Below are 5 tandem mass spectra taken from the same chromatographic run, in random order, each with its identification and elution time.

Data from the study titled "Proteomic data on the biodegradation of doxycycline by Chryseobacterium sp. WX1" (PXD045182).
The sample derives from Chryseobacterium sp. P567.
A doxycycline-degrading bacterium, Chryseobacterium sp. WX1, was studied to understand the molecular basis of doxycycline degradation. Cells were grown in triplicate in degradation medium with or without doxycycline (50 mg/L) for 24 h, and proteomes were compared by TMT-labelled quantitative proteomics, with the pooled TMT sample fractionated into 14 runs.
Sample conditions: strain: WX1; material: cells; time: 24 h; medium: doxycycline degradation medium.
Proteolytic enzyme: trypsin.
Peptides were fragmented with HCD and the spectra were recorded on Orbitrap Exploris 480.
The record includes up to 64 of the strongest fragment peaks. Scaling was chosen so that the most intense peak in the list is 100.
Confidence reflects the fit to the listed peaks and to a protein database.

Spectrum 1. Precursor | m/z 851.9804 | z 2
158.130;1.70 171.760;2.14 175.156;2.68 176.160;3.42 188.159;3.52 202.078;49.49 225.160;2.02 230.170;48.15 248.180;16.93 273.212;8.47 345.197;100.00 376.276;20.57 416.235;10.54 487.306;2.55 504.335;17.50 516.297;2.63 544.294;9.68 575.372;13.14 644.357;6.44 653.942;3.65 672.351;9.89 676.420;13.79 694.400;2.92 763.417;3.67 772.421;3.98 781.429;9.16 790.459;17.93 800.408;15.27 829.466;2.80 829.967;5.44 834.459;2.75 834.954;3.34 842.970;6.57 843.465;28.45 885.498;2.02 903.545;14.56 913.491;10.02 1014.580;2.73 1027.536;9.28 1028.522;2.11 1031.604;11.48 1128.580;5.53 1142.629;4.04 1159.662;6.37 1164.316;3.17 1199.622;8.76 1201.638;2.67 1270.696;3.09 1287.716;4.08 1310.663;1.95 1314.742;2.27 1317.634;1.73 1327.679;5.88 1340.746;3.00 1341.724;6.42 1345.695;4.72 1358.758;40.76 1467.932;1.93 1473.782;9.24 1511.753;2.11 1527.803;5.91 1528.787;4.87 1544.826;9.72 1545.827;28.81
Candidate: [TMT6plex]-N[Deamidated]AQQQLNTAQK[TMT6plex] (very high, 99%)
Fragment matches: intact tag at 230.170; b1 at 345.197; y1 at 376.276; b2 at 416.235; y2-NH3 at 487.306; y2 at 504.335; b3 at 544.294; y3 at 575.372; y9(2+) at 644.357; b4 at 672.351; y4 at 676.420; y5 at 790.459; b5 at 800.408; precursor-H2O(2+) at 842.970; precursor-NH3(2+) at 843.465; a6 at 885.498; y6 at 903.545; b6 at 913.491; y7-NH3 at 1014.580; b7 at 1027.536; y7 at 1031.604; b8 at 1128.580; y8-NH3 at 1142.629; y8 at 1159.662; b9 at 1199.622; y9-NH3 at 1270.696; y9 at 1287.716; b10-NH3 at 1310.663; b10 at 1327.679; y10-H2O at 1340.746; y10-NH3 at 1341.724; y10 at 1358.758
RT: 18.9 min

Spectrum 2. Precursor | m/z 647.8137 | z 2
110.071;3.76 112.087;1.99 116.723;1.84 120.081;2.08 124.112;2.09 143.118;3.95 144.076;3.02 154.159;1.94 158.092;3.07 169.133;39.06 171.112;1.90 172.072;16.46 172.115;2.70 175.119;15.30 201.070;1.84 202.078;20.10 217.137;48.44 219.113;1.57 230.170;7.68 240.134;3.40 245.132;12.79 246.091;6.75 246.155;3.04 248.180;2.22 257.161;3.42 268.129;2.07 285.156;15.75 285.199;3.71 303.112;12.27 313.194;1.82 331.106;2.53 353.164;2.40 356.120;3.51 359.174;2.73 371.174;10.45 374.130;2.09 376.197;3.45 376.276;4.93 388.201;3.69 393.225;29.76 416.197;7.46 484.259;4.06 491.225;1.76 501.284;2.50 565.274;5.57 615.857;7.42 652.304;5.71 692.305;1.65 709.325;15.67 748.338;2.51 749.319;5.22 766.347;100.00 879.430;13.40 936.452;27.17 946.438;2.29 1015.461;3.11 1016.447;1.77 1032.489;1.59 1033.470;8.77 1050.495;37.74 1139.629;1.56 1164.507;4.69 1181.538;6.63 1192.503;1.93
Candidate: IMNGIGGSGDFAR (very high, 99%)
Fragment matches: R-NH3 immonium at 112.087; F immonium at 120.081; int. GI-CO at 143.118; int. NG-CO at 144.076; y1-NH3 at 158.092; int. GI at 171.112; int. NG at 172.072; y1 at 175.119; a2 at 217.137; int. FA at 219.113; b2 at 245.132; int. MN at 246.091; y2 at 246.155; int. NGI at 285.156; int. MNG at 303.112; b3 at 359.174; y3-NH3 at 376.197; a4 at 388.201; y3 at 393.225; b4 at 416.197; y4-NH3 at 491.225; y5 at 565.274; y6 at 652.304; y7-NH3 at 692.305; y7 at 709.325; y8-H2O at 748.338; y8-NH3 at 749.319; y8 at 766.347; y9 at 879.430; y10 at 936.452; y11-H2O at 1032.489; y11-NH3 at 1033.470; y11 at 1050.495; y12-NH3 at 1164.507; y12 at 1181.538
RT: 22.3 min

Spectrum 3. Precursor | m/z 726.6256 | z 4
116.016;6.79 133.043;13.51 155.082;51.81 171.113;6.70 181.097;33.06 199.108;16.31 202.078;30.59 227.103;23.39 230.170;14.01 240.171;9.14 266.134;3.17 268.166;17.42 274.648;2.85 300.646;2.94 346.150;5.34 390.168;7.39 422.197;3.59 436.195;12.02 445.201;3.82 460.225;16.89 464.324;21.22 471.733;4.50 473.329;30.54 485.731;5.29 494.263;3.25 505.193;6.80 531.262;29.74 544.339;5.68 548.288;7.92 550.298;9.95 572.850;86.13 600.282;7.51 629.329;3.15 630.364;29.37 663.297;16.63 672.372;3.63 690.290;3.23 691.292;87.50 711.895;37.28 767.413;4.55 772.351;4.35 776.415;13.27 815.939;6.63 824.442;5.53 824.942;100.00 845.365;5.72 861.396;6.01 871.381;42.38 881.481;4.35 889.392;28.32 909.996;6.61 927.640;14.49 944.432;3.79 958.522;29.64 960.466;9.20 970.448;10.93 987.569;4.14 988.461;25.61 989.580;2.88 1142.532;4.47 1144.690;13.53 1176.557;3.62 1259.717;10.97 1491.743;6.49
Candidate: [TMT6plex]-DDAC[Carbamidomethyl]PTVPGLPEYN[Deamidated]GC[Carbamidomethyl]PK[TMT6plex]PK[TMT6plex] (very high, 99%)
Fragment matches: C(cam) immonium at 133.043; int. PG at 155.082; int. GL at 171.113; int. PT-H2O at 181.097; int. PT at 199.108; int. PE at 227.103; intact tag at 230.170; int. PGL at 268.166; int. PEY at 390.168; b2 at 460.225; y4(2+) at 464.324; y2 at 473.329; int. PGLPE at 494.263; int. PEYN[Deamidated] at 505.193; b3 at 531.262; y5(2+) at 544.339; y10(3+) at 550.298; y6(2+) at 572.850; y7(2+) at 630.364; a4 at 663.297; y14(3+) at 672.372; b4 at 691.292; y8(2+) at 711.895; y9-H2O(2+) at 767.413; y9(2+) at 776.415; y10-H2O(2+) at 815.939; y10(2+) at 824.942; a6 at 861.396; b6-H2O at 871.381; y11(2+) at 881.481; b6 at 889.392; y12(2+) at 909.996; y4 at 927.640; y13(2+) at 958.522; a7 at 960.466; b7-H2O at 970.448; b7 at 988.461; b9 at 1142.532; y6 at 1144.690; y7 at 1259.717
RT: 32.0 min

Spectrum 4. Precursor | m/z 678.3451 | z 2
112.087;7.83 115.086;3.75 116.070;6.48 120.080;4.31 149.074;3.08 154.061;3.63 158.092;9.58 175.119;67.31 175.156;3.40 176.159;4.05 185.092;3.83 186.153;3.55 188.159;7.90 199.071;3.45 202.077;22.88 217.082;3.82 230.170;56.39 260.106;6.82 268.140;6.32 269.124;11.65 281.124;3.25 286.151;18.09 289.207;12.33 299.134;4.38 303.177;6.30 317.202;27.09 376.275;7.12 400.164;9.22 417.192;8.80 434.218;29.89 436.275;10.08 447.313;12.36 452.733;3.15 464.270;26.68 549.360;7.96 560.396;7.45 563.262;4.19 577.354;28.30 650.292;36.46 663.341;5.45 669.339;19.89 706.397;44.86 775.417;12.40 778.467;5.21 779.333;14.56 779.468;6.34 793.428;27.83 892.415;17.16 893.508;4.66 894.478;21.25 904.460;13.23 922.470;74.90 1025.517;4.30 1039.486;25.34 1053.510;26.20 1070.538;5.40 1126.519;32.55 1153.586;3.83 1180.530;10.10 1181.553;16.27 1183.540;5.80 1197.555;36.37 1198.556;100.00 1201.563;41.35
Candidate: [TMT6plex]-SFLESEMQR (very high, 99%)
Fragment matches: R-NH3 immonium at 112.087; F immonium at 120.080; y1-NH3 at 158.092; y1 at 175.119; int. ES-H2O at 199.071; int. ES at 217.082; intact tag at 230.170; int. MQ at 260.106; y2-NH3 at 286.151; a1 at 289.207; y2 at 303.177; b1 at 317.202; y3-NH3 at 417.192; y3 at 434.218; a2 at 436.275; b2 at 464.270; a3 at 549.360; y4 at 563.262; b3 at 577.354; y5 at 650.292; precursor-H2O(2+) at 669.339; b4 at 706.397; b5-H2O at 775.417; y6 at 779.333; b5 at 793.428; y7 at 892.415; a6 at 894.478; b6-H2O at 904.460; b6 at 922.470; a7 at 1025.517; y8 at 1039.486; b7 at 1053.510
RT: 28.7 min

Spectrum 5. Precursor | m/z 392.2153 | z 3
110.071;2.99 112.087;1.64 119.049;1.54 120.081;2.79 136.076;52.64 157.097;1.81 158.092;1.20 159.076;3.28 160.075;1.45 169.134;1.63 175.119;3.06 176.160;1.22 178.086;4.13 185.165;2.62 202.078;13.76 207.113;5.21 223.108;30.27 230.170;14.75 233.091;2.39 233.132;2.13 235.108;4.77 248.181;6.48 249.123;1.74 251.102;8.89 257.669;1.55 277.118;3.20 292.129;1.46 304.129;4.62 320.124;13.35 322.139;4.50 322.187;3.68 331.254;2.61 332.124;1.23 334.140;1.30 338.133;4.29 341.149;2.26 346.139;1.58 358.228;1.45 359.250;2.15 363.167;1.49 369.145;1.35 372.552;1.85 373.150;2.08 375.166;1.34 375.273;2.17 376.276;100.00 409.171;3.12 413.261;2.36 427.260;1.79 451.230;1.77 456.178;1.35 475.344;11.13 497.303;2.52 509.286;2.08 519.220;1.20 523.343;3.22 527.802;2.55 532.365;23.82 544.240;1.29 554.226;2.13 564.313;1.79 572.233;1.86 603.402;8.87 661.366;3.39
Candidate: SYSAYAGVK[TMT6plex] (very high, 99%)
Fragment matches: Y immonium at 136.076; int. GV at 157.097; int. SA at 159.076; int. AY-CO at 207.113; a2 at 223.108; intact tag at 230.170; b2-H2O at 233.091; int. AY at 235.108; b2 at 251.102; int. YAG at 292.129; int. YSA-H2O at 304.129; b3-H2O at 320.124; int. YSA at 322.139; b3 at 338.133; y1-NH3 at 359.250; int. AYAG at 363.167; y1 at 376.276; b4 at 409.171; y2 at 475.344; y3 at 532.365; a5 at 544.240; b5-H2O at 554.226; b5 at 572.233; y4 at 603.402
RT: 19.3 min